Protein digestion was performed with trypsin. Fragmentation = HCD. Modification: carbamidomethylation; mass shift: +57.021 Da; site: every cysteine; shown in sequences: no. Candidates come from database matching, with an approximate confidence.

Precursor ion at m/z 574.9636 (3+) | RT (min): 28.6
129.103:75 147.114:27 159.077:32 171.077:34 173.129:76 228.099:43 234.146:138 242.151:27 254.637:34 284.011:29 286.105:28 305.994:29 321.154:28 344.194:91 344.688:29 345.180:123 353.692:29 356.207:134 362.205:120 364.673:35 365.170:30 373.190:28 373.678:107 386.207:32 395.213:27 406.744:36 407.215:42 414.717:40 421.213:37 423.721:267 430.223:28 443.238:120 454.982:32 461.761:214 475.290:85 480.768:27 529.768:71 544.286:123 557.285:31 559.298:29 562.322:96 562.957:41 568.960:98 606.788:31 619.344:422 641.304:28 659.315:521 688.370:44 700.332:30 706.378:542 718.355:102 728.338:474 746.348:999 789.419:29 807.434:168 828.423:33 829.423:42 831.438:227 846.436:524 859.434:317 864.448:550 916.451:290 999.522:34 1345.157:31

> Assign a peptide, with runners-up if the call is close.
RAQSTDSLGTSGSLQSK
ID confidence: 99%

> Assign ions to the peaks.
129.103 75 y1-H2O
147.114 27 y1
159.077 32 int(GT)
171.077 34 ?
173.129 76 ?
228.099 43 ?
234.146 138 y2
242.151 27 int(LQ)
254.637 34 ?
284.011 29 ?
286.105 28 ?
305.994 29 ?
321.154 28 b6-H2O^2
344.194 91 y3-H2O
344.688 29 y7-H2O^2
345.180 123 y3-NH3
353.692 29 y7^2
356.207 134 b3
362.205 120 y3
364.673 35 b7-H2O^2
365.170 30 ?
373.190 28 ?
373.678 107 b7^2
386.207 32 int(GSLQ)
395.213 27 y8-H2O^2
406.744 36 ?
407.215 42 ?
414.717 40 ?
421.213 37 b8-H2O^2
423.721 267 y9-H2O^2
430.223 28 b8^2
443.238 120 b4
454.982 32 ?
461.761 214 ?
475.290 85 y4
480.768 27 ?
529.768 71 ?
544.286 123 b5
557.285 31 ?
559.298 29 ?
562.322 96 y5
562.957 41 ?
568.960 98 precursor-H2O^3
606.788 31 ?
619.344 422 y6
641.304 28 b6-H2O
659.315 521 b6
688.370 44 y7-H2O
700.332 30 ?
706.378 542 y7
718.355 102 a7
728.338 474 b7-H2O
746.348 999 b7
789.419 29 y8-H2O
807.434 168 y8
828.423 33 ?
829.423 42 ?
831.438 227 a8
846.436 524 y9-H2O
859.434 317 b8
864.448 550 y9
916.451 290 b9
999.522 34 ?
1345.157 31 ?

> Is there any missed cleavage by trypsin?
1, namely after R1.